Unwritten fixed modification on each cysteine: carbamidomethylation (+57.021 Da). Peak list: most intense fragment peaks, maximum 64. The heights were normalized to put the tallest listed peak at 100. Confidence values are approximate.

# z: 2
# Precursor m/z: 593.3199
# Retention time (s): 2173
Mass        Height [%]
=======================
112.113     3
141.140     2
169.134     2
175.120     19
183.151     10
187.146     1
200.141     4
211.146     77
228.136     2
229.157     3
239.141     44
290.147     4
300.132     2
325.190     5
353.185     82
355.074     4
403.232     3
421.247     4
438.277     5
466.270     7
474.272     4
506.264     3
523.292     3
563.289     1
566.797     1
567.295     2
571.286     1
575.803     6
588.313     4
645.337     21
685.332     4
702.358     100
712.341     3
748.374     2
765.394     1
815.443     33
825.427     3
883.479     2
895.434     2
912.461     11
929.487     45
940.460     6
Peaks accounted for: 175.12 -> y1 | 290.15 -> y2 | 403.23 -> y3 | 474.27 -> y4 | 588.31 -> y5 | 645.34 -> y6 | 702.36 -> y7 | 815.44 -> y8 | 929.49 -> y9 | 571.29 -> y5-NH3 | 685.33 -> y7-NH3 | 912.46 -> y9-NH3 | 239.14 -> b2-H2O | 353.19 -> b3-H2O | 466.27 -> b4-H2O | 523.29 -> b5-H2O | 765.39 -> b8-H2O | 229.16 -> a2 | 200.14 -> internal LN-CO | 228.14 -> internal LN | 300.13 -> internal GGNA
Candidate: [Acetyl]-TLNLGGNALDR [almost certain]
Modified residues: acetylation on the N-terminus
Explained intensity: 73%
Backbone bonds with an ion: 9 of 10
Observed mass: 1184.625 Da
Residues the ladder does not order: T1-L2

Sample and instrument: The sample derives from Homo sapiens. Enzymatic digestion was performed using trypsin. Precursor fragmentation: HCD.